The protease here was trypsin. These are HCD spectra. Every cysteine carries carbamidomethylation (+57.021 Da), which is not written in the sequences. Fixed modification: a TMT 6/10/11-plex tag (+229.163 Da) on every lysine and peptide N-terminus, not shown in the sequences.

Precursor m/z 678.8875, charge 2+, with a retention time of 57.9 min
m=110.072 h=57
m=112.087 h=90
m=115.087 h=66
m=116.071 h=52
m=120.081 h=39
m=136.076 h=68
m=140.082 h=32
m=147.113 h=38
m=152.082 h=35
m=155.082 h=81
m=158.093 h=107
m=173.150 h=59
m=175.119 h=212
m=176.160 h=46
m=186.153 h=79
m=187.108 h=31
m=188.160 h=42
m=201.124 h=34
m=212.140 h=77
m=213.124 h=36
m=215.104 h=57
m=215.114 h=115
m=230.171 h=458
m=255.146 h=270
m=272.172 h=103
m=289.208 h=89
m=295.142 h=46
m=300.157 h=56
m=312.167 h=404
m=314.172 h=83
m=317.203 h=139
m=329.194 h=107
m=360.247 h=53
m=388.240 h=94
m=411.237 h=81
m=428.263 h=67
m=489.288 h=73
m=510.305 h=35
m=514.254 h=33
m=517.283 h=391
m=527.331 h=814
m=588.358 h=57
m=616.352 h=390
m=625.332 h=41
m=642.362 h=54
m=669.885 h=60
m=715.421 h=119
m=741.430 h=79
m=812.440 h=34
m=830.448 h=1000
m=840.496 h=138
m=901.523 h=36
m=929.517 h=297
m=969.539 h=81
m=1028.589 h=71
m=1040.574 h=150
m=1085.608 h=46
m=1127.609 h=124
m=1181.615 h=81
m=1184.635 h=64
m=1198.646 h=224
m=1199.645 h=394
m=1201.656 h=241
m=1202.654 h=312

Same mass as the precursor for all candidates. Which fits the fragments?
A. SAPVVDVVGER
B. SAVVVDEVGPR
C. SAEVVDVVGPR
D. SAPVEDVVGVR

C, SAEVVDVVGPR. The counts of b and y ions that match are 5 for A, 11 for B, 19 for C and 5 for D.

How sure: 99%
Interpreted peaks: 112.09 imm R-NH3 | 155.08 GP internal | 158.09 y1-NH3 | 175.12 y1 | 187.11 VD-CO internal | 215.10 VD internal | 230.17 tag ion | 255.15 y2-NH3 | 272.17 y2 | 289.21 a1 | 300.16 AEV internal | 312.17 y3-NH3 | 314.17 VVD internal | 317.20 b1 | 329.19 y3 | 360.25 a2 | 388.24 b2 | 411.24 y4-NH3 | 428.26 y4 | 489.29 a3 | 510.31 y5-NH3 | 517.28 b3 | 527.33 y5 | 588.36 a4 | 616.35 b4 | 625.33 y6-NH3 | 642.36 y6 | 669.89 parent-H2O 2+ | 715.42 b5 | 741.43 y7 | 812.44 b6-H2O | 830.45 b6 | 840.50 y8 | 901.52 a7 | 929.52 b7 | 969.54 y9 | 1028.59 b8 | 1040.57 y10 | 1085.61 b9